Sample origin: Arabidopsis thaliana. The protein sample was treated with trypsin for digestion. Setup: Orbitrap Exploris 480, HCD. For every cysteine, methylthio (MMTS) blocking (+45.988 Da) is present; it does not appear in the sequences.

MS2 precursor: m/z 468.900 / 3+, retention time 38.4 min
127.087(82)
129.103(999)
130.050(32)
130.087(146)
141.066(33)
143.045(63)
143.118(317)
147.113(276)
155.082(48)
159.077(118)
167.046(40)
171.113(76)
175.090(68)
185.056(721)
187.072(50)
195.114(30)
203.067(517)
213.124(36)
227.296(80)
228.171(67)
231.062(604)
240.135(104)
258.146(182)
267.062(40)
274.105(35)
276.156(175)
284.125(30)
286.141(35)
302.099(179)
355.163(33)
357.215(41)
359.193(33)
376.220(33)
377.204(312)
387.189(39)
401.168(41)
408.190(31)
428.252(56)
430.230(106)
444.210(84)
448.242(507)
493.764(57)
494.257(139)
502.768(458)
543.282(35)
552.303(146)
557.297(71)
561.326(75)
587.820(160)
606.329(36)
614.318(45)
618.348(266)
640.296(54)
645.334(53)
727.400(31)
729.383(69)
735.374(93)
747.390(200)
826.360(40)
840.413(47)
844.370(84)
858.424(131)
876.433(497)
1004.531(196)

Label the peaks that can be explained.
y1-H2O (129.103) | y1-NH3 (130.087) | internal AV-CO (143.118) | y1 (147.113) | internal DA-CO (159.077) | internal AV (171.113) | internal DA (187.072) | a2 (203.067) | internal VK (228.171) | b2 (231.062) | y2-H2O (258.146) | a3 (274.105) | y2 (276.156) | internal DAV (286.141) | b3 (302.099) | internal VKE (357.215) | y3-H2O (359.193) | y3 (377.204) | internal KEE (387.189) | b4 (401.168) | internal AVKE (428.252) | y4-H2O (430.230) | internal KEEG (444.210) | y4 (448.242) | y9-H2O++ (493.764) | y9-NH3++ (494.257) | y9++ (502.768) | y10++ (552.303) | y5 (561.326) | y11++ (587.820) | y6 (618.348) | b6-H2O (640.296) | y12++ (645.334) | y7-H2O (729.383) | y7 (747.390) | b8-H2O (826.360) | b8 (844.370) | y8-H2O (858.424) | y8 (876.433) | y9 (1004.531)

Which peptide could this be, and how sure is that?
DDAVKEEGLATEK, 0.99